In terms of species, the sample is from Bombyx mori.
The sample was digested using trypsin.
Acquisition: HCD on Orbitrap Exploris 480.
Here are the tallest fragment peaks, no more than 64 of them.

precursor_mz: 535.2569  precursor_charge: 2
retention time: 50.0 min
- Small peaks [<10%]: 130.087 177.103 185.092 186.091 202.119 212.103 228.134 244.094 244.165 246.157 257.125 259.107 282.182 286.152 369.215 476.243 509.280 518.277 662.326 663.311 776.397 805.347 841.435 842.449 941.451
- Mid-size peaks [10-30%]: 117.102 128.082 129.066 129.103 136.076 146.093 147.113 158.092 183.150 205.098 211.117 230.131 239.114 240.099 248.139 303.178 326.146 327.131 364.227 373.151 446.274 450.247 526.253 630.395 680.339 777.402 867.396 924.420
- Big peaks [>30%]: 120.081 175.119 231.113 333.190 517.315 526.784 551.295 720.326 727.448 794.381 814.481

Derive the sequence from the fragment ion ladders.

The precursor appears at m/z 535.2569 with charge 2+; its neutral mass is 1068.499 Da.

Start at 19.018 (water plus a proton) and follow the y series from the C-terminus:
y1 175.119: +156.101 = R
y2 246.157: +71.038 = A
y3 303.178: +57.021 = G
y4 450.247: +147.069 = F
y5 551.295: +101.048 = T
y6 680.339: +129.044 = E
y7 794.381: +114.042 = N
y8 941.451: +147.070 = F
How far from the last y ion to MH+? 128.06 = Q

The matching sequence is QFNETFGAR, which has a calculated mass of 1068.499 Da.

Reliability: 99%
Peak annotations:
175.119 y(1)
246.157 y(2)
303.178 y(3)
450.247 y(4)
551.295 y(5)
680.339 y(6)
794.381 y(7)
941.451 y(8)
158.092 y(1)-NH3
286.152 y(3)-NH3
662.326 y(6)-H2O
663.311 y(6)-NH3
924.420 y(8)-NH3
259.107 b(2)-NH3
373.151 b(3)-NH3
248.139 a(2)
526.253 precursor-H2O++
120.081 immonium F
Another precursor seems to contribute: QQSPIAISAR (2+, m/z 535.80): b(2) 257.125, y(3) 333.190, y(4) 446.274, y(5) 517.315, y(6) 630.395, y(7) 727.448, y(8) 814.481